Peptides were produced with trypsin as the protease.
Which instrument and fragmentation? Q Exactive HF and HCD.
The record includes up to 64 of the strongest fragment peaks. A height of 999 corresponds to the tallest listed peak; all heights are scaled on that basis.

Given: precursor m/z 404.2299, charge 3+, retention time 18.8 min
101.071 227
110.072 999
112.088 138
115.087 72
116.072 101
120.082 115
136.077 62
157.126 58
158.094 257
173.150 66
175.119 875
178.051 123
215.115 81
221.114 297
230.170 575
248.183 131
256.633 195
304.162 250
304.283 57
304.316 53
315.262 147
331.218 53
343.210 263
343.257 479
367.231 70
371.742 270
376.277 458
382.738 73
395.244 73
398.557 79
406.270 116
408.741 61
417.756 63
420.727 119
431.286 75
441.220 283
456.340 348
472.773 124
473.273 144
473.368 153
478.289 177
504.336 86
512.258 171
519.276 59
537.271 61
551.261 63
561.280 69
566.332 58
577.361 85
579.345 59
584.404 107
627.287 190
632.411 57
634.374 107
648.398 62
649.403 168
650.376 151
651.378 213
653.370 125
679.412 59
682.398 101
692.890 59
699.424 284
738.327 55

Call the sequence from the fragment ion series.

The uncharged mass of the precursor at m/z 404.2299 (3+) is 1209.668 Da.

Here is the y series, read from the C-terminus and starting from water plus a proton (19.018):
y1 175.119: +156.101 = R
y2 304.162: +129.043 = E
y3 441.220: +137.058 = H
y4 512.258: +71.038 = A
y5 627.287: +115.029 = D
Between the last y ion and the whole peptide (MH+): 583.39 = an open gap

b ions: N-terminus first, starting mass one proton (1.007):
b1 343.257: +342.250 = L/I with the terminal +229.16
b2 456.340: +113.083 = L/I
b3 584.404: +128.064 = Q
b4 699.424: +115.020 = D

Peptide match (tmt)-LLQDAHER; calc. mass 1209.667 Da. The steps do not tell L from I, so the letters chosen there are not shown by the ladders.

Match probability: 0.99
Marked peaks: 101.071 = immonium Q, 110.072 = immonium H, 112.088 = immonium R-NH3, 158.094 = y1-NH3, 175.119 = y1, 221.114 = y3²⁺, 230.170 = cleaved tag, 256.633 = y4²⁺, 304.162 = y2, 315.262 = a1, 343.257 = b1, 398.557 = precursor-NH3³⁺, 441.220 = y3, 456.340 = b2, 512.258 = y4, 584.404 = b3, 627.287 = y5, 682.398 = b4-NH3, 699.424 = b4, 738.327 = y6-NH3